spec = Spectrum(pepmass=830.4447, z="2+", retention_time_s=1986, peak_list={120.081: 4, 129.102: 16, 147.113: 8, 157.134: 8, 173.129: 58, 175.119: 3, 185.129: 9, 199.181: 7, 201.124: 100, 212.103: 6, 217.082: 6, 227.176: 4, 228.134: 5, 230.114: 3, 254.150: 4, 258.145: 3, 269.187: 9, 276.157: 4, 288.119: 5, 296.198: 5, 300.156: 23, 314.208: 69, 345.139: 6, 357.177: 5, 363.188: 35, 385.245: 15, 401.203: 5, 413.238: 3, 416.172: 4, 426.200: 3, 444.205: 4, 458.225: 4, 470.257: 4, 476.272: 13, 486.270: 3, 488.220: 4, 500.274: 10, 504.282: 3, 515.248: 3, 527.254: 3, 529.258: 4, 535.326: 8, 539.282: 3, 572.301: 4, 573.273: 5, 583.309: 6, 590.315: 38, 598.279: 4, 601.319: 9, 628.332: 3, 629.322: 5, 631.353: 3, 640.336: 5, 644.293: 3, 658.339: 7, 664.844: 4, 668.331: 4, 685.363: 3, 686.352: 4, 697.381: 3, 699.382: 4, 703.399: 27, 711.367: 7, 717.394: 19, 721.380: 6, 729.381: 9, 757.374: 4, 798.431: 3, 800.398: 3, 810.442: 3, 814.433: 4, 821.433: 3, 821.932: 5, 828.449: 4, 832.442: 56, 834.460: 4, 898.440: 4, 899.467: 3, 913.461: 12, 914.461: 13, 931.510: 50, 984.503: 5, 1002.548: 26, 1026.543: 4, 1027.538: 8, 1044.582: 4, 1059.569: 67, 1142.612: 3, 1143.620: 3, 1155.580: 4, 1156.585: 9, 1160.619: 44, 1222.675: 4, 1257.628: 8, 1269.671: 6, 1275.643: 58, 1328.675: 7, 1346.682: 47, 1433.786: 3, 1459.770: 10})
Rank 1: SLLADTGAVEINISEK - very high
Molecular formula: C71H122N18O27
Monoisotopic mass: 1658.8727 Da
Mass error: +1.3 ppm
Cleavages seen: 14 of 15
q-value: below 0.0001
Protein's organism: Cellulophaga lytica
Identified fragments: 129.102: y(1)-18, 147.113: y(1), 157.134: internal LA-28, 173.129: a(2), 185.129: internal LA, 199.181: internal LL-28, 201.124: b(2), 212.103: internal TGA-18, 217.082: internal DT, 227.176: internal LL, 228.134: internal IN, 230.114: internal TGA, 258.145: y(2)-18, 276.157: y(2), 288.119: internal ADT, 296.198: b(3)-18, 300.156: internal LAD, 314.208: b(3), 345.139: internal ADTG, 357.177: internal EIN, 363.188: y(3), 385.245: b(4), 401.203: internal LADT, 413.238: internal LLAD, 476.272: y(4), 500.274: b(5), 572.301: y(5)-18, 583.309: b(6)-18, 590.315: y(5), 601.319: b(6), 629.322: y(12)-18(2+), 640.336: b(7)-18, 658.339: b(7), 664.844: y(13)-18(2+), 703.399: y(6), 711.367: b(8)-18, 721.380: y(14)-18(2+), 729.381: b(8), 810.442: b(9)-18, 814.433: y(7)-18, 821.433: p-18(2+), 821.932: p-17(2+), 828.449: b(9), 832.442: y(7), 931.510: y(8), 1002.548: y(9), 1059.569: y(10), 1142.612: y(11)-18, 1143.620: y(11)-18 iso1, 1160.619: y(11), 1257.628: y(12)-18, 1275.643: y(12), 1328.675: y(13)-18, 1346.682: y(13), 1459.770: y(14)

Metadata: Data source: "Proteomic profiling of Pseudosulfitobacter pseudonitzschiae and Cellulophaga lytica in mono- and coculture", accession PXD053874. The study covers Cellulophaga lytica and Pseudosulfitobacter pseudonitzschiae. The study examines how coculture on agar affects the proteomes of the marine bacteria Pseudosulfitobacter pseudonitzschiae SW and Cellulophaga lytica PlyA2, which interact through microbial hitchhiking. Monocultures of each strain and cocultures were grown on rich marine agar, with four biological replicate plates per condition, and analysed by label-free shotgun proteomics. Sample conditions: material: cells from agar colonies; medium: RMAR agar (1.2% agar). The protein sample was treated with trypsin for digestion. Instrument: Orbitrap Exploris 480; fragmentation: HCD.